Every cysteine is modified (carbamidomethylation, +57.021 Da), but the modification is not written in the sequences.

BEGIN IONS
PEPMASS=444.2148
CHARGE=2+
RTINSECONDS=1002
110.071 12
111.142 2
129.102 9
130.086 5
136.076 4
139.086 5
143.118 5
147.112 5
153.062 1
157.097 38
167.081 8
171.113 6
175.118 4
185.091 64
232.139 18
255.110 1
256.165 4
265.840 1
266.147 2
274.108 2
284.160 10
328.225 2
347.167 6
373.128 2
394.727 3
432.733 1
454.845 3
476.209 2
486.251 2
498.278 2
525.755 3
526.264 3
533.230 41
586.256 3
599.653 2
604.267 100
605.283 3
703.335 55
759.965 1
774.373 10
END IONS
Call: (ac)-AAVAGEDGR
Posterior probability: 0.99
Formula: C35H58N12O15
What each peak is: y6 (604.267), b2 (185.091), y7 (703.335), y5 (533.230), a2 (157.097), y2 (232.139), y8 (774.373), b3 (284.160), b2-H2O (167.081), internal AV (171.113), y3 (347.167), internal AV-CO (143.118), y1 (175.118), a3 (256.165), y6-H2O (586.256), y4 (476.209), b3-H2O (266.147)

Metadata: The specimen is from Homo sapiens. Digestion was done with trypsin. Dissociation method: HCD.